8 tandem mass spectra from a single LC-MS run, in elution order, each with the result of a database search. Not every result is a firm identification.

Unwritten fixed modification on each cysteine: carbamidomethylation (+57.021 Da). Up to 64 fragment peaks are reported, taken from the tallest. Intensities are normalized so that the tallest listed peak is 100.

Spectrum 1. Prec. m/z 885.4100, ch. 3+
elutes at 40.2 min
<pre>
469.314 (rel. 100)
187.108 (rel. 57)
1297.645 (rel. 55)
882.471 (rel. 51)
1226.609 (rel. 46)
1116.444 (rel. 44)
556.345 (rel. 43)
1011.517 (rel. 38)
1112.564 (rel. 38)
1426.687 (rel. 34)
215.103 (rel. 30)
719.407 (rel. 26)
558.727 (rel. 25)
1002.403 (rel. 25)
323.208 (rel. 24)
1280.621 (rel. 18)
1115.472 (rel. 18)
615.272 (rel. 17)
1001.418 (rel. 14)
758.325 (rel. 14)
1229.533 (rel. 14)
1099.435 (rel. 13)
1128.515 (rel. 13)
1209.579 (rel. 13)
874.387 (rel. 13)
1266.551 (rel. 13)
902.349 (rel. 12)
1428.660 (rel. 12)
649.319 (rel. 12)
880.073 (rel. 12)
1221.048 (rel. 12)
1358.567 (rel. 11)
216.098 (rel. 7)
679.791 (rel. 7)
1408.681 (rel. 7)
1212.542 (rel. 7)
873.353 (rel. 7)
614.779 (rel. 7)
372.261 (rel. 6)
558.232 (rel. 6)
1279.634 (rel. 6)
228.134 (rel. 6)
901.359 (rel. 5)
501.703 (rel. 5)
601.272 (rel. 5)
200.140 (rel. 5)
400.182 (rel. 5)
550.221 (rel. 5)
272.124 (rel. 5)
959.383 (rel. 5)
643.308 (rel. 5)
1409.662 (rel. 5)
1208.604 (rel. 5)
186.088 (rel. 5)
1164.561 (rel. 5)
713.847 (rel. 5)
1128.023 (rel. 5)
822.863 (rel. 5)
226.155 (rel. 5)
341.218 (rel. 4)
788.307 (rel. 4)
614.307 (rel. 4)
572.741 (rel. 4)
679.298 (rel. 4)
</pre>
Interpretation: no reliable match

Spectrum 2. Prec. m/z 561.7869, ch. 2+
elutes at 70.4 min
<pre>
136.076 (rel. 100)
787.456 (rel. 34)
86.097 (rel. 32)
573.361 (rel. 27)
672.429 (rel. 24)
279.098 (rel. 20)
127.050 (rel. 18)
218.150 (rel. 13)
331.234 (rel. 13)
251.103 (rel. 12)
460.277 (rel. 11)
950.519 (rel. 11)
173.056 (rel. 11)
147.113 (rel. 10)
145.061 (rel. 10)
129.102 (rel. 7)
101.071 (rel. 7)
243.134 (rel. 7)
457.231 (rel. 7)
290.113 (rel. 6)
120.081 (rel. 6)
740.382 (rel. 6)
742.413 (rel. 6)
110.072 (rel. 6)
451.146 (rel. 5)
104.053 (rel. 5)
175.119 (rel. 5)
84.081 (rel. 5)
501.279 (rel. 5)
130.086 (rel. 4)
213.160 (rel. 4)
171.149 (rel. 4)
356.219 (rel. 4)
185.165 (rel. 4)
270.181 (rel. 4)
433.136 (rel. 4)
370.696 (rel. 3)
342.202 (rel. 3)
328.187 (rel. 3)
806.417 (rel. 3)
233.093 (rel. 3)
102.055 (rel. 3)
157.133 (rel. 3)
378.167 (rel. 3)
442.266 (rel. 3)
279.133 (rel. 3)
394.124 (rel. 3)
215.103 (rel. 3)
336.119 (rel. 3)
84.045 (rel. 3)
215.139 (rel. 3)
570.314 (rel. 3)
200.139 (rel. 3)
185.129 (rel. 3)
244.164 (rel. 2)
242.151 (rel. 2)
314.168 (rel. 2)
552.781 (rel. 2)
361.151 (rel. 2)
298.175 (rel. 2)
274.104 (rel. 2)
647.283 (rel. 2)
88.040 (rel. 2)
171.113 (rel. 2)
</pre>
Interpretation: no peptide assigned

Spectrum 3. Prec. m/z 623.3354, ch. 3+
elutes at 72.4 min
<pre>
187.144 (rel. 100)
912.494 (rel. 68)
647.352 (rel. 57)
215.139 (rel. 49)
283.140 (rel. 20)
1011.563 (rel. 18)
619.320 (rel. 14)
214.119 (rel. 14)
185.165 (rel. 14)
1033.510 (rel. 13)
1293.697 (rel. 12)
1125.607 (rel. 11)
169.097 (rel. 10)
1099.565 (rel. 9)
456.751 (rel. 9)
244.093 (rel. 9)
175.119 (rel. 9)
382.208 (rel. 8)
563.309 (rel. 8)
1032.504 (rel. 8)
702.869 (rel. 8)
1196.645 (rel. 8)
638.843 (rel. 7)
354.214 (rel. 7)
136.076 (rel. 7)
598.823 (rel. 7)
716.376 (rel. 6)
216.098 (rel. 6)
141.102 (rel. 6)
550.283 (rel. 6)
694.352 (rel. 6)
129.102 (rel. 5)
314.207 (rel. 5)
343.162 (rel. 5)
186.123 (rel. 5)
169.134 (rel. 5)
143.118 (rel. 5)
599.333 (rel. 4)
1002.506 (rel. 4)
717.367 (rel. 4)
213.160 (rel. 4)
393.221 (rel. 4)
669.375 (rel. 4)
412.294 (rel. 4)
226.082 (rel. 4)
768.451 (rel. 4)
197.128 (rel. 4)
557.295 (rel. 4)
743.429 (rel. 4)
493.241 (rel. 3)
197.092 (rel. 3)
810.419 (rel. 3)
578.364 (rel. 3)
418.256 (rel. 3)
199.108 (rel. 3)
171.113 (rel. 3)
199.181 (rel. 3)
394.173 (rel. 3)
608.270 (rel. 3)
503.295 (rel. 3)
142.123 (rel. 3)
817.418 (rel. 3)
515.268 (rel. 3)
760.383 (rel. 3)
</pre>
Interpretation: TLVNEPANVLTPPEFAR
Confidence: moderate, 75%
Ions assigned:
<pre>
187.144 (rel. 100) (a2)
912.494 (rel. 68) (y8-H2O)
647.352 (rel. 57) (y12-H2O²⁺)
215.139 (rel. 49) (b2)
283.140 (rel. 20) (internal-PAN)
1011.563 (rel. 18) (y9-H2O)
619.320 (rel. 14) (y5)
214.119 (rel. 14) (internal-VN)
185.165 (rel. 14) (internal-LV-CO)
1033.510 (rel. 13) (none)
1293.697 (rel. 12) (y12-H2O)
1125.607 (rel. 11) (y10-H2O)
169.097 (rel. 10) (internal-PA)
1099.565 (rel. 9) (none)
456.751 (rel. 9) (y8-H2O²⁺)
244.093 (rel. 9) (internal-NE)
175.119 (rel. 9) (y1)
382.208 (rel. 8) (internal-PANV)
563.309 (rel. 8) (y10-H2O²⁺)
1032.504 (rel. 8) (none)
702.869 (rel. 8) (none)
1196.645 (rel. 8) (y11-H2O)
638.843 (rel. 7) (none)
354.214 (rel. 7) (none)
136.076 (rel. 7) (none)
598.823 (rel. 7) (y11-H2O²⁺)
716.376 (rel. 6) (y6)
216.098 (rel. 6) (internal-NE-CO)
141.102 (rel. 6) (internal-PA-CO)
550.283 (rel. 6) (none)
694.352 (rel. 6) (none)
129.102 (rel. 5) (none)
314.207 (rel. 5) (b3)
343.162 (rel. 5) (internal-VNE)
186.123 (rel. 5) (internal-VN-CO)
169.134 (rel. 5) (none)
143.118 (rel. 5) (none)
599.333 (rel. 4) (none)
1002.506 (rel. 4) (none)
717.367 (rel. 4) (none)
213.160 (rel. 4) (internal-LV)
393.221 (rel. 4) (y3)
669.375 (rel. 4) (none)
412.294 (rel. 4) (none)
226.082 (rel. 4) (internal-NE-H2O)
768.451 (rel. 4) (none)
197.128 (rel. 4) (b2-H2O)
557.295 (rel. 4) (b5)
743.429 (rel. 4) (none)
493.241 (rel. 3) (none)
197.092 (rel. 3) (none)
810.419 (rel. 3) (none)
578.364 (rel. 3) (none)
418.256 (rel. 3) (none)
199.108 (rel. 3) (internal-TP)
171.113 (rel. 3) (internal-TP-CO)
199.181 (rel. 3) (none)
394.173 (rel. 3) (none)
608.270 (rel. 3) (none)
503.295 (rel. 3) (none)
142.123 (rel. 3) (none)
817.418 (rel. 3) (y7)
515.268 (rel. 3) (none)
760.383 (rel. 3) (none)
</pre>

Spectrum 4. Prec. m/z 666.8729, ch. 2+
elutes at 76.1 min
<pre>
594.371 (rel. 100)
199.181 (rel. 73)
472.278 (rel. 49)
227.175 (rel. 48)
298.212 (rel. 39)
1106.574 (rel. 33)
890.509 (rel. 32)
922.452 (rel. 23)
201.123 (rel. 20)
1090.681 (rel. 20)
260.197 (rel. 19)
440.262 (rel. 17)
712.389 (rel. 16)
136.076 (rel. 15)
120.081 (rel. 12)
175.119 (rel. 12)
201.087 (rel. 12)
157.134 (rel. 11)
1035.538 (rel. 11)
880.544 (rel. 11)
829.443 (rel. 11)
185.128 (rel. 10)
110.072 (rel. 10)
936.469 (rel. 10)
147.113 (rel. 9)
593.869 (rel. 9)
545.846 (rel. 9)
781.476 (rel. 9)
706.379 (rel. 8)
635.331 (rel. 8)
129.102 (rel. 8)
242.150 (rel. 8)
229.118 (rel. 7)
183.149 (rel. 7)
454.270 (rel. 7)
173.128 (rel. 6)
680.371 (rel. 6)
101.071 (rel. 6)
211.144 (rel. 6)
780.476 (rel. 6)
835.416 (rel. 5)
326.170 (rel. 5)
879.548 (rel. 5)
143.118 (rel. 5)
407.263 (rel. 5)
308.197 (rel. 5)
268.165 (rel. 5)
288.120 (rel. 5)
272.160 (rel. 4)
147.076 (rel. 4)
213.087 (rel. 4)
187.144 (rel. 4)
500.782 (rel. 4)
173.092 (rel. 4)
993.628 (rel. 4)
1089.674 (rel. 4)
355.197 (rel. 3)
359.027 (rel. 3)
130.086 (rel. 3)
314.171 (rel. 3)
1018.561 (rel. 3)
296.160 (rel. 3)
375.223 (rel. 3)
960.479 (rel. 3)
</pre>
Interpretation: LIALSEAYPDLK
Confidence: moderate, 75%
Close rivals: LLAVTEAYPDLK [very weak, 10%]
More than one sequence is compatible with the scan.
Ions assigned (first sequence):
<pre>
594.371 (rel. 100) (none)
199.181 (rel. 73) (a2)
472.278 (rel. 49) (y4)
227.175 (rel. 48) (b2)
298.212 (rel. 39) (b3)
1106.574 (rel. 33) (y10)
890.509 (rel. 32) (none)
922.452 (rel. 23) (y8)
201.123 (rel. 20) (internal-LS)
1090.681 (rel. 20) (none)
260.197 (rel. 19) (y2)
440.262 (rel. 17) (none)
712.389 (rel. 16) (none)
136.076 (rel. 15) (immonium Y)
120.081 (rel. 12) (none)
175.119 (rel. 12) (none)
201.087 (rel. 12) (internal-EA)
157.134 (rel. 11) (internal-IA-CO)
1035.538 (rel. 11) (y9)
880.544 (rel. 11) (none)
829.443 (rel. 11) (none)
185.128 (rel. 10) (internal-IA)
110.072 (rel. 10) (none)
936.469 (rel. 10) (none)
147.113 (rel. 9) (y1)
593.869 (rel. 9) (none)
545.846 (rel. 9) (none)
781.476 (rel. 9) (none)
706.379 (rel. 8) (y6)
635.331 (rel. 8) (none)
129.102 (rel. 8) (y1-H2O)
242.150 (rel. 8) (none)
229.118 (rel. 7) (internal-DL)
183.149 (rel. 7) (none)
454.270 (rel. 7) (y4-H2O)
173.128 (rel. 6) (internal-LS-CO)
680.371 (rel. 6) (none)
101.071 (rel. 6) (none)
211.144 (rel. 6) (none)
780.476 (rel. 6) (none)
835.416 (rel. 5) (y7)
326.170 (rel. 5) (internal-PDL)
879.548 (rel. 5) (none)
143.118 (rel. 5) (none)
407.263 (rel. 5) (none)
308.197 (rel. 5) (none)
268.165 (rel. 5) (none)
288.120 (rel. 5) (internal-SEA)
272.160 (rel. 4) (internal-ALS)
147.076 (rel. 4) (none)
213.087 (rel. 4) (internal-PD)
187.144 (rel. 4) (none)
500.782 (rel. 4) (none)
173.092 (rel. 4) (internal-EA-CO)
993.628 (rel. 4) (none)
1089.674 (rel. 4) (none)
355.197 (rel. 3) (none)
359.027 (rel. 3) (none)
130.086 (rel. 3) (y1-NH3)
314.171 (rel. 3) (none)
1018.561 (rel. 3) (none)
296.160 (rel. 3) (none)
375.223 (rel. 3) (y3)
960.479 (rel. 3) (none)
</pre>

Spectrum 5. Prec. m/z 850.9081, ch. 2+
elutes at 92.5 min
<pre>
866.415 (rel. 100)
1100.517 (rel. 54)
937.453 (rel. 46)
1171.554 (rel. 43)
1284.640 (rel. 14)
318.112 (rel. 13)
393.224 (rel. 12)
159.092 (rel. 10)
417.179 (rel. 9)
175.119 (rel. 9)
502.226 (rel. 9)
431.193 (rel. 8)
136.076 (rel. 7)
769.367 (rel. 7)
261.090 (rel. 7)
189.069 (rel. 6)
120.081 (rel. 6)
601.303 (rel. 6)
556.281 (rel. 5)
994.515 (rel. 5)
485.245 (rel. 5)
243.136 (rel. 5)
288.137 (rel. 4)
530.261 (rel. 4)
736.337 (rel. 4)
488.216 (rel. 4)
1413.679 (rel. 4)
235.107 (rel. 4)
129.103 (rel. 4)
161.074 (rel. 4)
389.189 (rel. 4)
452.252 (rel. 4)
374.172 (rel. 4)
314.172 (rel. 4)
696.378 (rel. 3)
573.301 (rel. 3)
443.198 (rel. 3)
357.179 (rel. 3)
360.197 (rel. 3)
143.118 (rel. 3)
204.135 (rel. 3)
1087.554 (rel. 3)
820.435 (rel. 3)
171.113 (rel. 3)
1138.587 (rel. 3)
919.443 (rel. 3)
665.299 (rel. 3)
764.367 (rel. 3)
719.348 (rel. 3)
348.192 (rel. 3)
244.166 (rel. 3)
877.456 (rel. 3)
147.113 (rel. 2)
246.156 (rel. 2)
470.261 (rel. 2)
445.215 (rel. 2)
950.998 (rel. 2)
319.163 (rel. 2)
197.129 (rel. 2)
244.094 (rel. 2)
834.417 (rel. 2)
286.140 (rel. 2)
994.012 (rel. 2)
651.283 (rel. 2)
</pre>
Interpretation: unknown

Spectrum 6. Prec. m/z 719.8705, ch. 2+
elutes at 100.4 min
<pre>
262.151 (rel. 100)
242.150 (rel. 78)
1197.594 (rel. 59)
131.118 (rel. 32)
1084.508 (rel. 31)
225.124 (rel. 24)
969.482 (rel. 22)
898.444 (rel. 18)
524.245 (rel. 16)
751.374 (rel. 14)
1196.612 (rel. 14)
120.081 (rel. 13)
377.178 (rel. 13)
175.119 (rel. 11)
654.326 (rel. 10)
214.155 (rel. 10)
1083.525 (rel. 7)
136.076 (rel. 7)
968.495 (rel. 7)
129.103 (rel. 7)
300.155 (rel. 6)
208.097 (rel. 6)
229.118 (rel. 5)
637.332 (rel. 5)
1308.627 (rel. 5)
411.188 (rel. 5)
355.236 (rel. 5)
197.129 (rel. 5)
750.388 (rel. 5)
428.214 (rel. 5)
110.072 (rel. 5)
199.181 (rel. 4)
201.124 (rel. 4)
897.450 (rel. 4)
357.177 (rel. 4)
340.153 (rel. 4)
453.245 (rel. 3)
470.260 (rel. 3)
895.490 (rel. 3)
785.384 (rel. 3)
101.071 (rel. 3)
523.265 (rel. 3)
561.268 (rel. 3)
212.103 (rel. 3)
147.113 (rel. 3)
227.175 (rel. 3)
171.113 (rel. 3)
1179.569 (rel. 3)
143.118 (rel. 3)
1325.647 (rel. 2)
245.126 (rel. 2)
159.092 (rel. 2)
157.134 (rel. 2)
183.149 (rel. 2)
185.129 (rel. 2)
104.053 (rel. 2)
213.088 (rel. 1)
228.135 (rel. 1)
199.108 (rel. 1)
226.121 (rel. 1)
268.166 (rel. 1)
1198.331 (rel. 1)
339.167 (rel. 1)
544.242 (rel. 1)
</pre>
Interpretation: IQLDAFNIFN(deam)SR
Confidence: very strong, 99%
Ions assigned:
<pre>
262.151 (rel. 100) (y2)
242.150 (rel. 78) (b2)
1197.594 (rel. 59) (y10)
131.118 (rel. 32) (none)
1084.508 (rel. 31) (y9)
225.124 (rel. 24) (b2-NH3)
969.482 (rel. 22) (y8)
898.444 (rel. 18) (y7)
524.245 (rel. 16) (y4)
751.374 (rel. 14) (y6)
1196.612 (rel. 14) (none)
120.081 (rel. 13) (immonium F)
377.178 (rel. 13) (y3)
175.119 (rel. 11) (y1)
654.326 (rel. 10) (y11-H2O²⁺)
214.155 (rel. 10) (a2)
1083.525 (rel. 7) (none)
136.076 (rel. 7) (none)
968.495 (rel. 7) (none)
129.103 (rel. 7) (none)
300.155 (rel. 6) (internal-LDA)
208.097 (rel. 6) (none)
229.118 (rel. 5) (internal-LD)
637.332 (rel. 5) (y5)
1308.627 (rel. 5) (y11-NH3)
411.188 (rel. 5) (none)
355.236 (rel. 5) (b3)
197.129 (rel. 5) (none)
750.388 (rel. 5) (none)
428.214 (rel. 5) (internal-QLDA)
110.072 (rel. 5) (none)
199.181 (rel. 4) (none)
201.124 (rel. 4) (internal-LD-CO)
897.450 (rel. 4) (none)
357.177 (rel. 4) (internal-QLD)
340.153 (rel. 4) (none)
453.245 (rel. 3) (none)
470.260 (rel. 3) (b4)
895.490 (rel. 3) (none)
785.384 (rel. 3) (b7-NH3)
101.071 (rel. 3) (immonium Q)
523.265 (rel. 3) (none)
561.268 (rel. 3) (none)
212.103 (rel. 3) (none)
147.113 (rel. 3) (none)
227.175 (rel. 3) (none)
171.113 (rel. 3) (none)
1179.569 (rel. 3) (y10-H2O)
143.118 (rel. 3) (none)
1325.647 (rel. 2) (y11)
245.126 (rel. 2) (y2-NH3)
159.092 (rel. 2) (none)
157.134 (rel. 2) (none)
183.149 (rel. 2) (none)
185.129 (rel. 2) (none)
104.053 (rel. 2) (none)
213.088 (rel. 1) (none)
228.135 (rel. 1) (internal-NI)
199.108 (rel. 1) (none)
226.121 (rel. 1) (none)
268.166 (rel. 1) (none)
1198.331 (rel. 1) (none)
339.167 (rel. 1) (none)
544.242 (rel. 1) (none)
</pre>

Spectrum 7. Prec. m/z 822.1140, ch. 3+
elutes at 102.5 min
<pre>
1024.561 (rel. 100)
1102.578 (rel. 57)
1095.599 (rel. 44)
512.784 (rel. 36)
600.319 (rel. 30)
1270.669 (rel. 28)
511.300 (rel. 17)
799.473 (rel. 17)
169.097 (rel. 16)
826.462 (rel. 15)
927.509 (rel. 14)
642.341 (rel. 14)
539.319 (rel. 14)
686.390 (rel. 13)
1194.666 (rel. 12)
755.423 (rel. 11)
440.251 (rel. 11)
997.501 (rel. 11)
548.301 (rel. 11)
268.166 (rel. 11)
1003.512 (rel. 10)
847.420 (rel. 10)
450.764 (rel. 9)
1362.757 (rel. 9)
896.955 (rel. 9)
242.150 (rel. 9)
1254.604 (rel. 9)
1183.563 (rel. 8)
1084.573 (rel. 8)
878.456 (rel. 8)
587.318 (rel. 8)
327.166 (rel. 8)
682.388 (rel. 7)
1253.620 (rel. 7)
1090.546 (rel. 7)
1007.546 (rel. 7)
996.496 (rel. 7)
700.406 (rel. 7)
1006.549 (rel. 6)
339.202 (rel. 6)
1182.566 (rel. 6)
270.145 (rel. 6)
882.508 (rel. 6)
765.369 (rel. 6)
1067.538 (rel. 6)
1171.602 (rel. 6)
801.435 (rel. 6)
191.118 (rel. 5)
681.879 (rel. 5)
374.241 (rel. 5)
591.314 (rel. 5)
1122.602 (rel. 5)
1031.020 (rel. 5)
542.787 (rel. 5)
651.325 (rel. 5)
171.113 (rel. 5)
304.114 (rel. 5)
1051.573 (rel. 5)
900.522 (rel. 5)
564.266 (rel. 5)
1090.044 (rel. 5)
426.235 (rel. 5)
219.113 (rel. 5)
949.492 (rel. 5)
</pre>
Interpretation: no reliable match

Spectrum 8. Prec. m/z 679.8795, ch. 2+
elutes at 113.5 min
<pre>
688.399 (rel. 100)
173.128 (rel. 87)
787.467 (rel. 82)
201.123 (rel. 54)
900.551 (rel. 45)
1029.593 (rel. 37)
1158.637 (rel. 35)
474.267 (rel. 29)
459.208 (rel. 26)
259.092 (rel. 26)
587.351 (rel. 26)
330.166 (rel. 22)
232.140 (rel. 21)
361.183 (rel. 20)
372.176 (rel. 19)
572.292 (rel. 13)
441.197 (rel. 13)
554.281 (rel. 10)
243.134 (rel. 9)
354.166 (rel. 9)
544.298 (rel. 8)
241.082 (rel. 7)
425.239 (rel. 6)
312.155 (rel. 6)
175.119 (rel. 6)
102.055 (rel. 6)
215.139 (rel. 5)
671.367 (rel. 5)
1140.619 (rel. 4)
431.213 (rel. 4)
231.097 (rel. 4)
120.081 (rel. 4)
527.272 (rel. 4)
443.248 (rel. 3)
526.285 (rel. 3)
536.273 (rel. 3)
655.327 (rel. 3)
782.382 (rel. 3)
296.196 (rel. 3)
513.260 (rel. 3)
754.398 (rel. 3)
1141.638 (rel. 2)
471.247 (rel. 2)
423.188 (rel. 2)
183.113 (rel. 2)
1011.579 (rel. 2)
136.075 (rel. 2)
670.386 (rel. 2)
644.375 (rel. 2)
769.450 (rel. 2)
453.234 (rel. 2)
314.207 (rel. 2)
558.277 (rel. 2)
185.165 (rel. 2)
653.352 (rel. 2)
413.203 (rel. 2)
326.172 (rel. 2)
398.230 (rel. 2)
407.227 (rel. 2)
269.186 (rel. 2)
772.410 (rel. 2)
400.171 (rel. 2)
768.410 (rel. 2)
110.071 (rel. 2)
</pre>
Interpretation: unidentified

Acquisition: In terms of species, the sample is from Methylocystis hydrogenophila. The study tests whether the type IIa methanotroph Methylocystis sp. strain SC2 can use hydrogen together with methane to raise biomass and protein yield. Cultures were grown at different CH4/O2 ratios with or without added H2, and their proteomes were compared by label-free proteomics. Experimental condition: strain: SC2; material: cells. Digestion: trypsin. Spectra were acquired on Q Exactive.